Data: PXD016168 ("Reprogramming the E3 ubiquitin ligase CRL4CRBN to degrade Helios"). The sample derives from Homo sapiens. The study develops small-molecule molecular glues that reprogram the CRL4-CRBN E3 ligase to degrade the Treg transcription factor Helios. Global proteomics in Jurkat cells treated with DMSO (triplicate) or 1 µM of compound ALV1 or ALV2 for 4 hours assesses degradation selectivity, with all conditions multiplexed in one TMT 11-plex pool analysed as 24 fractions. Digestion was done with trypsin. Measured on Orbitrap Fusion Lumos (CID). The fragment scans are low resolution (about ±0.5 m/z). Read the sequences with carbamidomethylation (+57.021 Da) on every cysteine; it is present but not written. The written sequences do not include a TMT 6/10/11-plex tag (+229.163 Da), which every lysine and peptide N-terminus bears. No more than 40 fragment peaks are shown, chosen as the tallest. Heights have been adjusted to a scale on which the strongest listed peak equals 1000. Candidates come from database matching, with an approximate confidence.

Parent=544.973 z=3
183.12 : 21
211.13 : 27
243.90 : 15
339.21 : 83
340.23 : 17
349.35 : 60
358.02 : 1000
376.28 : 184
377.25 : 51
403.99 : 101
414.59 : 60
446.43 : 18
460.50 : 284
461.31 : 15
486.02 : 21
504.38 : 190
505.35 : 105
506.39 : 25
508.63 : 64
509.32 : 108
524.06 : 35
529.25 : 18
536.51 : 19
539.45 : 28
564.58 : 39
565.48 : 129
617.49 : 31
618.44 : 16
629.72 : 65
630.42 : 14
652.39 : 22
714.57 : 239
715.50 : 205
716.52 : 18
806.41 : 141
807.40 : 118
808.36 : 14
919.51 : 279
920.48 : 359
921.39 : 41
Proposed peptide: DATCELPLQK
Reliability: high
Competing matches: none
Modified residues: only the fixed ones
Theoretical neutral mass: 1631.8958 Da
Explained intensity: 65%
From protein: Putative RNA polymerase II subunit B1 CTD phosphatase RPAP2 (RPAP2, Q8IXW5)
Residues: 285-294
Neutral mass: 1631.897 Da
Residues the ladder does not order: D1-C4
Explained peaks: 358.02 = y4++, 460.50 = b6++, 919.51 = b6, 714.57 = y4, 504.38 = y2, 376.28 = y1, 806.41 = b5, 565.48 = b8++, 403.99 = b5++, 339.21 = b4++, 414.59 = y5++, 377.25 = y1 iso1, 617.49 = y3, 618.44 = y3 iso1